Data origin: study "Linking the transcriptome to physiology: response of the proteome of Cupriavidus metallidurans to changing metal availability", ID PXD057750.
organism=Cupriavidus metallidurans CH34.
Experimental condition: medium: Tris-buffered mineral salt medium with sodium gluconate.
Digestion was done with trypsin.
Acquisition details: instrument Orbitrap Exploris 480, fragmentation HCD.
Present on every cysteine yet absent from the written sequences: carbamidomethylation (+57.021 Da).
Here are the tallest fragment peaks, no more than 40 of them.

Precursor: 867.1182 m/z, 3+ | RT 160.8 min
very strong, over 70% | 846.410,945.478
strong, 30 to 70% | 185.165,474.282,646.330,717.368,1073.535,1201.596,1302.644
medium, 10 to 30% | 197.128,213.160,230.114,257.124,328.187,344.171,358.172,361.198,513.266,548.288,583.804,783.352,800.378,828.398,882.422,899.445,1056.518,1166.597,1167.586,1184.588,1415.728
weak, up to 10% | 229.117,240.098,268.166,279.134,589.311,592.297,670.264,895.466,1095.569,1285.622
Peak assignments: 361.198 -> y2 +WR; 474.282 -> y3 +I; 589.311 -> y4 +D; 646.330 -> y5 +G; 717.368 -> y6 +A; 846.410 -> y7 +E; 945.478 -> y8 +V; 1073.535 -> y9 +Q; 1201.596 -> y10 +Q; 1302.644 -> y11 +T; 1415.728 -> y12 +L; 213.160 -> b2 +IV; 328.187 -> b3 +D; 513.266 -> b5 +NA; 800.378 -> b8 +TGE; 899.445 -> b9 +V; 344.171 -> y2-17; 828.398 -> y7-18; 1056.518 -> y9-17; 592.297 -> y10-18^2; 1285.622 -> y11-17; 783.352 -> b8-17; 882.422 -> b9-17; 1095.569 -> b11-18; 1166.597 -> b12-18; 1167.586 -> b12-17; 185.165 -> a2; 229.117 -> internal EV; 230.114 -> internal TQ; 257.124 -> internal QQ; 358.172 -> internal TQQ
Likeliest peptide: IVDNATGEVLTALTQQVEAGDIWR (confidence 0.99)
PTMs: none
Chemical formula: C113H183N31O39
Precursor error: +1.5 ppm
Share of listed intensity explained: 88%
Cleavages seen: 16 of 23
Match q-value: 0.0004
Observed mass: 2598.333 Da